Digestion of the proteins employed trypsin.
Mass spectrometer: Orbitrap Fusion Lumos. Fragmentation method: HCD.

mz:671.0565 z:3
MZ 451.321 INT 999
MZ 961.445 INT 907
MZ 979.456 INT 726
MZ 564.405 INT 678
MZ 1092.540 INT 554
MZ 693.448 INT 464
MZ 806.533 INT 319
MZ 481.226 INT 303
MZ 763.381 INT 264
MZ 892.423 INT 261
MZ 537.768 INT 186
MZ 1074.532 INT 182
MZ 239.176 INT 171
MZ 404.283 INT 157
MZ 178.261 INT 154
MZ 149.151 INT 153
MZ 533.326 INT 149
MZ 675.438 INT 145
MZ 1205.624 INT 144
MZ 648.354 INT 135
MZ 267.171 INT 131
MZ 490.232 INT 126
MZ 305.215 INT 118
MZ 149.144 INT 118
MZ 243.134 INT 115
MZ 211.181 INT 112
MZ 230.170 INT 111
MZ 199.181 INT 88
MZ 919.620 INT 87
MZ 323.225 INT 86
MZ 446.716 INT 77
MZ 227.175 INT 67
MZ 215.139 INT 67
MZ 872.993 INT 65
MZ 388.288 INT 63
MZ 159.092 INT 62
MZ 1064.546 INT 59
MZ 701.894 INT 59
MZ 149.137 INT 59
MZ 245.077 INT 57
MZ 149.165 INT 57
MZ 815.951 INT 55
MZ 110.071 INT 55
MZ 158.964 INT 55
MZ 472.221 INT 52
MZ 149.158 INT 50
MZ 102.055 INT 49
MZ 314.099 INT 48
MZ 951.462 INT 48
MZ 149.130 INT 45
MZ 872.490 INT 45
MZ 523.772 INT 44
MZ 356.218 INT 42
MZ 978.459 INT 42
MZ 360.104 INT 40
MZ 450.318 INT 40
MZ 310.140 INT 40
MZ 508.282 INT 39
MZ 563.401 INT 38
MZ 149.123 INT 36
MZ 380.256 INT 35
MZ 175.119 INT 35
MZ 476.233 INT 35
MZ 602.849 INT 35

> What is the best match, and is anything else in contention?
[+304.2071]-VEDDESLLLELK[+304.2071], 99%

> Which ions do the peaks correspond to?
{"Imm-E": 102.055, "LL-CO internal": 199.181, "LE-CO internal": 215.139, "LL internal": 227.175, "LE internal": 243.134, "ED internal": 245.077, "cleaved tag": 305.215, "LLE internal": 356.218, "EDD internal": 360.104, "b1": 404.283, "y1": 451.321, "b2": 533.326, "y2": 564.405, "b3": 648.354, "y3-H2O": 675.438, "y3": 693.448, "b4": 763.381, "y4": 806.533, "b5": 892.423, "y5": 919.620, "a6": 951.462, "b6-H2O": 961.445, "b6": 979.456, "a7": 1064.546, "b7-H2O": 1074.532, "b7": 1092.540, "b8": 1205.624}

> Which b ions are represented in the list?
b1, b2, b3, b4, b5, b6, b7 and b8.

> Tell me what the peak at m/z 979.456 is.
The peak at m/z 979.456 is assigned to b6, which represents the first 6 residues (VEDDES), charge 1+.

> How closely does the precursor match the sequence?
The expected m/z is 671.0533, making the error +4.7 ppm.